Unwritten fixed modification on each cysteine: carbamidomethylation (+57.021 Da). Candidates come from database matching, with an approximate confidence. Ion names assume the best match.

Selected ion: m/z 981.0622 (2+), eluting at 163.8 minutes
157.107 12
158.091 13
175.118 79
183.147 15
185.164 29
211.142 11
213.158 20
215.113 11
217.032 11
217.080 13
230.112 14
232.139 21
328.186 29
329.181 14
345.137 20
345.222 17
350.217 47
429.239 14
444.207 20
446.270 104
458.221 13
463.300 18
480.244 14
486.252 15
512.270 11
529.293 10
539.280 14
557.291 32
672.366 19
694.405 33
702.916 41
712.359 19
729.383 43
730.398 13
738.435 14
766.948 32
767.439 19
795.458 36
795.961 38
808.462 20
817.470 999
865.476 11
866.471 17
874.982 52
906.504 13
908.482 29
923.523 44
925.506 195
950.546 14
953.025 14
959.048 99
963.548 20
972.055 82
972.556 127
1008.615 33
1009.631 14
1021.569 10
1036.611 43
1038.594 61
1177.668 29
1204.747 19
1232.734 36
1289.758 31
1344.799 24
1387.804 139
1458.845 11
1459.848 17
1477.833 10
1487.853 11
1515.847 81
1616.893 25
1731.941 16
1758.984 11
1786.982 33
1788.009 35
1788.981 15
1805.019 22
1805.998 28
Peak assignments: 157.107 (y1-H2O), 158.091 (y1-NH3), 175.118 (y1), 183.147 (internal PI-CO), 185.164 (a2), 211.142 (internal PI), 213.158 (b2), 215.113 (y2-NH3), 217.080 (internal DT), 230.112 (internal TGA), 232.139 (y2), 328.186 (b3), 345.137 (internal DTGA), 345.222 (y3), 429.239 (b4), 446.270 (y4), 480.244 (internal PVGPE), 486.252 (b5), 529.293 (a6), 539.280 (b6-H2O), 557.291 (b6), 672.366 (y6), 694.405 (y13-NH3(2+)), 702.916 (y13(2+)), 712.359 (y7-NH3), 729.383 (y7), 738.435 (y14(2+)), 766.948 (y15(2+)), 808.462 (y16-H2O(2+)), 817.470 (y16(2+)), 866.471 (y17-NH3(2+)), 874.982 (y17(2+)), 906.504 (b9-NH3), 908.482 (y9-NH3), 923.523 (b9), 925.506 (y9), 972.055 (parent-H2O(2+)), 972.556 (parent-NH3(2+)), 1008.615 (a10), 1021.569 (y10-NH3), 1036.611 (b10), 1038.594 (y10), 1177.668 (y11-NH3), 1232.734 (b12), 1289.758 (b13), 1387.804 (y13-NH3), 1458.845 (y14-NH3), 1459.848 (y14-NH3+i), 1487.853 (a15), 1515.847 (b15), 1616.893 (b16), 1731.941 (y17-NH3), 1786.982 (b18)
Interpretation: VLDTGAPIRIPVGPETLGR
Posterior probability: 0.99
Close rivals: none
Modified residues: none; Chemical formula: C87H149N25O26; Calculated monoisotopic mass: 1960.1106 Da; Mass error: -0.4 ppm; Intensity explained: 83%; Protein match: ATP synthase subunit beta (atp5f1b, A8WGC6); Protein's organism: Danio rerio; Observed mass: 1960.110 Da; Order taken from the database: V1-L2, P7-R9, P11-V12, P14-E15

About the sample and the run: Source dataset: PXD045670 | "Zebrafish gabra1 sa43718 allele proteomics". Sample: Danio rerio. Sample details: material: whole brain homogenate. Protease for the digest: trypsin. The mass spectrometer was Q Exactive.